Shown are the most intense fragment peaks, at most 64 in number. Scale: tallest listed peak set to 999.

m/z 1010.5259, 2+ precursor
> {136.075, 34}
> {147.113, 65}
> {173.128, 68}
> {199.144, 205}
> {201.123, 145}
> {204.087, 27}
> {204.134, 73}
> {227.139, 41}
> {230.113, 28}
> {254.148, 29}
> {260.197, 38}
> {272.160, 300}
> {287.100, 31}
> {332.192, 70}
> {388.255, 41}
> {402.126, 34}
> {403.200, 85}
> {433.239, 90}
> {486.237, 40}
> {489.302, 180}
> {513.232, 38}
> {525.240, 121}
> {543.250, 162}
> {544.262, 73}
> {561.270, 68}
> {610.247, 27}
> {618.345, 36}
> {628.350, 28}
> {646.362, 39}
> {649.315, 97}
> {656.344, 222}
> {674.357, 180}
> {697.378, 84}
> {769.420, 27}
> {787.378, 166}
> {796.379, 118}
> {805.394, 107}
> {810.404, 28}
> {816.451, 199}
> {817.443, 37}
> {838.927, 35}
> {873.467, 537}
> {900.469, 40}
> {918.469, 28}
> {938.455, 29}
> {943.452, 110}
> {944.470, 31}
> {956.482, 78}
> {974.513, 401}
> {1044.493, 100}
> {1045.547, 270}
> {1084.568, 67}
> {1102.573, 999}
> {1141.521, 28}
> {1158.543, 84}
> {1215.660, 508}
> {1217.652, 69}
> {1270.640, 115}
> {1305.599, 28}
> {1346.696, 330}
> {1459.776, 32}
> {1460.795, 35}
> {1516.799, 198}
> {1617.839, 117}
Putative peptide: SLAMTGLMLGATGPTETQIK, 0.99
Modifications: none | Formula: C86H150N22O29S2 | Calculated monoisotopic mass: 2019.0380 Da | Precursor error: -0.4 ppm | Backbone bonds with an ion: 17 of 19 | Protein match: Protein Z-dependent protease inhibitor (SERPINA10, Q9UK55) | Residues: 106-125 | Protein's organism: Homo sapiens | Stretches of unproven order: S1-L2, P14-T15
Assignments:
> {136.075, 34} (n/a)
> {147.113, 65} (y1)
> {173.128, 68} (a2)
> {199.144, 205} (n/a)
> {201.123, 145} (b2)
> {204.087, 27} (n/a)
> {204.134, 73} (n/a)
> {227.139, 41} (n/a)
> {230.113, 28} (internal TQ)
> {254.148, 29} (b3-H2O)
> {260.197, 38} (y2)
> {272.160, 300} (b3)
> {287.100, 31} (n/a)
> {332.192, 70} (n/a)
> {388.255, 41} (y3)
> {402.126, 34} (n/a)
> {403.200, 85} (b4)
> {433.239, 90} (n/a)
> {486.237, 40} (b5-H2O)
> {489.302, 180} (y4)
> {513.232, 38} (n/a)
> {525.240, 121} (n/a)
> {543.250, 162} (n/a)
> {544.262, 73} (n/a)
> {561.270, 68} (b6)
> {610.247, 27} (n/a)
> {618.345, 36} (y5)
> {628.350, 28} (n/a)
> {646.362, 39} (a7)
> {649.315, 97} (n/a)
> {656.344, 222} (b7-H2O)
> {674.357, 180} (b7)
> {697.378, 84} (n/a)
> {769.420, 27} (n/a)
> {787.378, 166} (b8-H2O)
> {796.379, 118} (n/a)
> {805.394, 107} (b8)
> {810.404, 28} (n/a)
> {816.451, 199} (y7)
> {817.443, 37} (n/a)
> {838.927, 35} (n/a)
> {873.467, 537} (y8)
> {900.469, 40} (b9-H2O)
> {918.469, 28} (b9)
> {938.455, 29} (n/a)
> {943.452, 110} (n/a)
> {944.470, 31} (n/a)
> {956.482, 78} (n/a)
> {974.513, 401} (y9)
> {1044.493, 100} (n/a)
> {1045.547, 270} (y10)
> {1084.568, 67} (y11-H2O)
> {1102.573, 999} (y11)
> {1141.521, 28} (n/a)
> {1158.543, 84} (n/a)
> {1215.660, 508} (y12)
> {1217.652, 69} (n/a)
> {1270.640, 115} (n/a)
> {1305.599, 28} (n/a)
> {1346.696, 330} (y13)
> {1459.776, 32} (y14)
> {1460.795, 35} (n/a)
> {1516.799, 198} (y15)
> {1617.839, 117} (y16)

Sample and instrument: The sample derives from Homo sapiens. How were the ions fragmented? By HCD.